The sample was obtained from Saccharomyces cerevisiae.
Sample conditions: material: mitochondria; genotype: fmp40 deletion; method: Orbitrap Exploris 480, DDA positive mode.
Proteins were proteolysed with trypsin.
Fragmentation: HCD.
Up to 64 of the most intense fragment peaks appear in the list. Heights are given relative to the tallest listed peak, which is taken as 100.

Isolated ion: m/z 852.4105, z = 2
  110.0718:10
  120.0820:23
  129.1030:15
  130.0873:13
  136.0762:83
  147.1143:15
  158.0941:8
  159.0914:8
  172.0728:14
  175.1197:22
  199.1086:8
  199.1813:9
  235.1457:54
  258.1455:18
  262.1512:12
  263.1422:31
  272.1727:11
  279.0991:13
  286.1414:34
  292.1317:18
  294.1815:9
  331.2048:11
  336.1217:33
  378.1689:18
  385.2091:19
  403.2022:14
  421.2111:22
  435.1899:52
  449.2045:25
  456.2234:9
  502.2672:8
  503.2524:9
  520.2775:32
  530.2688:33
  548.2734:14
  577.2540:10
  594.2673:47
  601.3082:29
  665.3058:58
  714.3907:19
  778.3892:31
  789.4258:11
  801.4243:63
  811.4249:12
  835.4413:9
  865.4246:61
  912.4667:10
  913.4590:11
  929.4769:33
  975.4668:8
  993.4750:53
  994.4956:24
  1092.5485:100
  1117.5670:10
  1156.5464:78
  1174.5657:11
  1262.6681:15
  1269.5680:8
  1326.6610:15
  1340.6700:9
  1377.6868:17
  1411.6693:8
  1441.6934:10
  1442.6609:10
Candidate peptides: {"VYDGIYQSLAGQM(+15.99)SR": "confident"}
Formula: C73H114N20O25S
Monoisotopic mass: 1702.7985 Da
Precursor mass error: +4.7 ppm
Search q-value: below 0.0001
Protein match: tRNA threonylcarbamoyladenosine dehydratase 2 (TCD2, P36101)
Position in protein: 333-347
Observed mass: 1702.806 Da
Order taken from the database: V1-Y2, G11-M13
Matched peaks: 136.0762 -> imm Y, 158.0941 -> y1-NH3, 175.1197 -> y1, 235.1457 -> a2, 262.1512 -> y2, 263.1422 -> b2, 279.0991 -> YD internal, 286.1414 -> DGI internal, 292.1317 -> YQ internal, 336.1217 -> YDG internal, 378.1689 -> b3, 435.1899 -> b4, 449.2045 -> YDGI internal, 520.2775 -> a5, 530.2688 -> b5-H2O, 548.2734 -> b5, 594.2673 -> y5, 601.3082 -> y6-CH4SO, 665.3058 -> y6, 714.3907 -> y7-CH4SO, 778.3892 -> y7, 801.4243 -> y8-CH4SO, 865.4246 -> y8, 975.4668 -> y9-H2O, 993.4750 -> y9, 1092.5485 -> b10-H2O, 1156.5464 -> y10, 1326.6610 -> y12, 1377.6868 -> y13-CH4SO, 1441.6934 -> y13, 1442.6609 -> b13